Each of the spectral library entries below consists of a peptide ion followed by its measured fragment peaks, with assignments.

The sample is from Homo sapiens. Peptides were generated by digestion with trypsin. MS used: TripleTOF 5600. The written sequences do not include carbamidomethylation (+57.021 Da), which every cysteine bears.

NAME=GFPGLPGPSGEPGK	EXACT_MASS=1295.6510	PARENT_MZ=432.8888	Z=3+
84.081 (18)[imm. K-17] 86.098 (50)[imm. L/I] 110.069 (14) 120.079 (75)[imm. F] 127.085 (14) 147.114 (14)[y1] 155.079 (42) 175.117 (16)
177.104 (61)[a2] 204.131 (19)[y2] 213.160 (14) 219.103 (15) 242.108 (14) 268.164 (51)[PGL internal] 274.120 (14) 299.162 (14)
301.188 (100)[y3] 304.172 (16) 322.193 (20) 329.159 (14) 336.172 (22)[y7^2+] 338.197 (14) 358.856 (14) 359.183 (25)
365.226 (16) 373.205 (32) 394.246 (34) 398.224 (16) 413.214 (36)[y9^2+] 422.240 (62)[PGLPG internal] 435.264 (62) 435.287 (22)
436.276 (17) 440.258 (16) 444.262 (25) 462.261 (16) 468.196 (19) 473.240 (22) 487.259 (27)[y5] 489.215 (16)
525.215 (20) 539.326 (15) 546.294 (16) 547.284 (19) 548.351 (25) 577.310 (16) 589.266 (17) 610.364 (27)
635.334 (14) 671.333 (14)[y7] 702.357 (18) 709.436 (14) 728.364 (20)[y8] 735.346 (14) 740.331 (67) 740.357 (36)
740.386 (16) 825.373 (25) 825.405 (22)[y9] 825.445 (50) 826.400 (39)
//
Certainty: almost certain, 99%

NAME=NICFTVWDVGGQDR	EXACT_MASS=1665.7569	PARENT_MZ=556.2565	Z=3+
86.099 (4)[imm. L/I] 130.068 (7) 136.077 (4) 159.091 (24)[imm. W] 175.120 (9)[y1] 187.087 (5) 187.107 (5) 200.140 (14)[a2]
228.131 (4)[b2] 280.112 (6)[CF-28 internal] 285.079 (5) 285.091 (12) 286.159 (3) 297.156 (5) 302.103 (8) 302.117 (12)
308.105 (6)[CF internal] 388.158 (11)[b3] 388.181 (4) 391.131 (4) 391.147 (21) 401.164 (4) 410.235 (3) 458.207 (8)[y4-17]
475.212 (4) 475.229 (15)[y4] 490.204 (5) 505.212 (4) 508.234 (4) 515.221 (4)[y5-17] 532.248 (100)[y5] 533.240 (23)
533.272 (3) 535.245 (5) 602.312 (4) 614.296 (4)[y6-17] 618.270 (11)[b5-18] 619.257 (9)[b5-17] 626.333 (3) 631.314 (44)[y6]
632.341 (6) 636.275 (3)[b5] 637.288 (4) 649.301 (3) 690.323 (4) 717.333 (7)[b6-18] 717.360 (6) 718.331 (14)[b6-17]
735.316 (3) 735.371 (3) 736.339 (4) 736.369 (5) 746.297 (5) 746.321 (19) 746.349 (20)[y7] 746.377 (9)
809.325 (4) 915.400 (3)[y8-17] 921.426 (5)[b7] 932.412 (8)[y8] 933.444 (3) 1036.442 (4)[b8] 1037.454 (7)
//
Certainty: almost certain, 99%

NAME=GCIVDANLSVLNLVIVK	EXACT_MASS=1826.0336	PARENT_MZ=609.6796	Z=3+
86.093 (22) 101.067 (10) 120.075 (14) 129.097 (8) 147.105 (11) 185.159 (21) 190.062 (14)[a2] 200.137 (11)
201.027 (19) 213.154 (24) 218.054 (75) 228.124 (21) 240.129 (25) 246.175 (20) 301.115 (16)[DAN internal] 327.186 (9)
327.204 (24)[VLN internal] 328.182 (9) 331.139 (39)[b3] 341.214 (24) 351.159 (13) 359.263 (37)[y3] 395.255 (9) 396.230 (11)
397.195 (9) 400.173 (11) 412.287 (10) 414.192 (14) 423.259 (9) 430.210 (14)[b4] 440.274 (24) 440.295 (10)
458.332 (22)[y4] 466.192 (11) 527.316 (14) 539.354 (13) 545.243 (8)[b5] 571.404 (14) 582.290 (24) 616.299 (9)
626.381 (8) 685.428 (10) 685.448 (41) 685.466 (47)[y6] 696.365 (8) 712.316 (8)[b7-18] 713.280 (12)[b7-17] 713.322 (11)
730.285 (8) 730.305 (11) 730.331 (15)[b7] 798.515 (25) 798.552 (100)[y7] 897.579 (14) 897.612 (42)[y8] 897.632 (31)
912.406 (9)[b9-18] 912.443 (11) 984.648 (45)[y9] 984.674 (30) 985.624 (13) 1039.577 (8) 1097.726 (14)[y10] 1397.861 (8)[y13]
//
Certainty: almost certain, 99%